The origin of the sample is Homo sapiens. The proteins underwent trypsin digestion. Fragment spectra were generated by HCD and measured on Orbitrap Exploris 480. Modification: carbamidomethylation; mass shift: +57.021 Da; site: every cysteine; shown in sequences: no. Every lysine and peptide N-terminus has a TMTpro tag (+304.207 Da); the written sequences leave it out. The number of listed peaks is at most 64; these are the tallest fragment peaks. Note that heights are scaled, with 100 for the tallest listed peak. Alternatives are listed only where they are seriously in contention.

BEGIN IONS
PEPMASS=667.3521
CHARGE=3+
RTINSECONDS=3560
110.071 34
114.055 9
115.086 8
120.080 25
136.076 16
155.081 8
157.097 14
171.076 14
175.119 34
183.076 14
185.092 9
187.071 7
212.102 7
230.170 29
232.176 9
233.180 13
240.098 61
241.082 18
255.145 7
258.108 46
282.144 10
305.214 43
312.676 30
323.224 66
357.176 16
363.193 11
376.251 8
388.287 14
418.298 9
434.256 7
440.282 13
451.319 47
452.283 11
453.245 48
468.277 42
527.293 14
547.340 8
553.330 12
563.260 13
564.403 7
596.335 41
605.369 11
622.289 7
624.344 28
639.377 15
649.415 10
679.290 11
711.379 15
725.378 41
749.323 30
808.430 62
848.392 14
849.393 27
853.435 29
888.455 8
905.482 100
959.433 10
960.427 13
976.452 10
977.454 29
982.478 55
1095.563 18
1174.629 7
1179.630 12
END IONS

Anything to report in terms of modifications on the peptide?
No, none.

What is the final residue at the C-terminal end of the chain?
R = arginine.

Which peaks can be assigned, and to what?
y1 +R at 175.119, y5 at 527.293, y6 +P at 624.344, y6^2 at 312.676, y7 +S at 711.379, y8 +P at 808.430, y9 +P at 905.482, y9^2 at 453.245, b1 +Y at 468.277, b2 +Q at 596.335, b3 +E at 725.378, b4 +Q at 853.435, b5 +E at 982.478, b6 +L at 1095.563, y2-17 at 255.145, y9-17 at 888.455, a1 at 440.282, int PS-28 at 157.097, int PS at 185.092, int QE-18 at 240.098, int QE at 258.108, int PPS at 282.144, Imm-Y at 136.076, tag ion at 305.214

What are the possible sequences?
YQEQELPPSPPSAPR (secure)

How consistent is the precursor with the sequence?
Against the calculated m/z of 667.3518, the error is +0.5 ppm.

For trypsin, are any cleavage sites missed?
Missed cleavages: none.

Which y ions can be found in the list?
y1, y5, y6, y7, y8 and y9.